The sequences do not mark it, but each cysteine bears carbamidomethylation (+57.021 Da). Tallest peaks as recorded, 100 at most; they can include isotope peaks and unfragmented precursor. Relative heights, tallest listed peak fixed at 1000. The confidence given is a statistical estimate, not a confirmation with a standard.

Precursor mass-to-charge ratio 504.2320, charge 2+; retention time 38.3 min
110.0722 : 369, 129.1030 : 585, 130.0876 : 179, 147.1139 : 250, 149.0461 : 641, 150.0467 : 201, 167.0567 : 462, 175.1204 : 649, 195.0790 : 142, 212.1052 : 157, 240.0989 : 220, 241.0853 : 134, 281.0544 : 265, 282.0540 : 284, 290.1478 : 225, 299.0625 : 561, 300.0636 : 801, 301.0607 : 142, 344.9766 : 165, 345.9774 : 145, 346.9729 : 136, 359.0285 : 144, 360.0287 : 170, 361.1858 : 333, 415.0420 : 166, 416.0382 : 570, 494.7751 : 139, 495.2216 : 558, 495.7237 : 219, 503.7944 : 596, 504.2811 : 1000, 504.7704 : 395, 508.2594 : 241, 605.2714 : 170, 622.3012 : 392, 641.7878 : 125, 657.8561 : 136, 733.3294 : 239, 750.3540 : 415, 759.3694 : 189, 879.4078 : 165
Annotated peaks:
* 175.1204 = y1
* 495.2216 = p-H2O²⁺
* 750.3540 = y6
* 622.3012 = y5
* 361.1858 = y3
* 508.2594 = y4
* 733.3294 = y6-NH3
* 290.1478 = y2
* 240.0989 = b2-H2O
* 495.7237 = p-H2O²⁺ isotope
* 605.2714 = y5-NH3
* 879.4078 = y7
* 241.0853 = b2-NH3
ID: QEQNFADR (almost certain)
Mods: none; Theoretical neutral mass: 1006.4468 Da; Explained intensity: 30%; Backbone bonds with an ion: 7 of 7; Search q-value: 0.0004; Protein: Cullin-7 (CUL7, Q14999); Residues whose order the peaks leave open: none

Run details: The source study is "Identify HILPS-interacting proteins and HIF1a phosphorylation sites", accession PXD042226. Sample: Homo sapiens. Sample details: material: RNA pull-down eluate; treatment: bait: biotinylated sense HILPS RNA. Proteins were subjected to digestion with trypsin. Spectra from Q Exactive, fragmentation method HCD.